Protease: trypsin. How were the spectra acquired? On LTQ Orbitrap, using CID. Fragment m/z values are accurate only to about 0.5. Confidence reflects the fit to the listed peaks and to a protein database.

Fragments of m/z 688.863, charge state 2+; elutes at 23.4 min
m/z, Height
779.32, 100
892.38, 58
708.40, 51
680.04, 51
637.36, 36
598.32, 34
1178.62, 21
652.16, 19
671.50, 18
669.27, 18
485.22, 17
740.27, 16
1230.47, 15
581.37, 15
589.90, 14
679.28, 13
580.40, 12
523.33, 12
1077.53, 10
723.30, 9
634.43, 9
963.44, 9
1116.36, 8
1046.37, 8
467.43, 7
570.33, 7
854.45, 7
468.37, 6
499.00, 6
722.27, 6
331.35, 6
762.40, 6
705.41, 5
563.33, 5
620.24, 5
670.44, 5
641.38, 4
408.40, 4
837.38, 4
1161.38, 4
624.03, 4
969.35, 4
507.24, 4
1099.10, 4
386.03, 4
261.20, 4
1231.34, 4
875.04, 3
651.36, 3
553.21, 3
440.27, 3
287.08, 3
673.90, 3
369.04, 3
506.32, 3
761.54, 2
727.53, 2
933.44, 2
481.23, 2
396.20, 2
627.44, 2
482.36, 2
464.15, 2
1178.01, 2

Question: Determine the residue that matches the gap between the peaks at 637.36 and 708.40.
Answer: Taking the difference yields 71.04, in agreement with alanine (A), residue mass 71.04.

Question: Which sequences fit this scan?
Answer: VVTNAIAANDFNK
Match confidence: confident, 99%

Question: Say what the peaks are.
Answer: y7+ (779.32); y8+ (892.38); y6+ (708.40); precursor-H2O++ (680.04); y5+ (637.36); b6+ (598.32); y11+ (1178.62); b7-NH3+ (652.16); b7+ (669.27); b5+ (485.22); b8+ (740.27); b12+ (1230.47); b6-NH3+ (581.37); y11++ (589.90); b6-H2O+ (580.40); y4+ (523.33); y10+ (1077.53); b8-NH3+ (723.30); y9+ (963.44); b11+ (1116.36); a6+ (570.33); b9+ (854.45); b8-H2O+ (722.27); y7-NH3+ (762.40); y5-NH3+ (620.24); b7+ 13C (670.44); a7+ (641.38); b9-NH3+ (837.38); b10+ (969.35); y2+ (261.20); b12+ 13C (1231.34); b7-H2O+ (651.36); y4-NH3+ (506.32); b4-H2O+ (396.20)

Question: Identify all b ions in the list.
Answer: b5, b6, b7, b8, b9, b10, b11 and b12.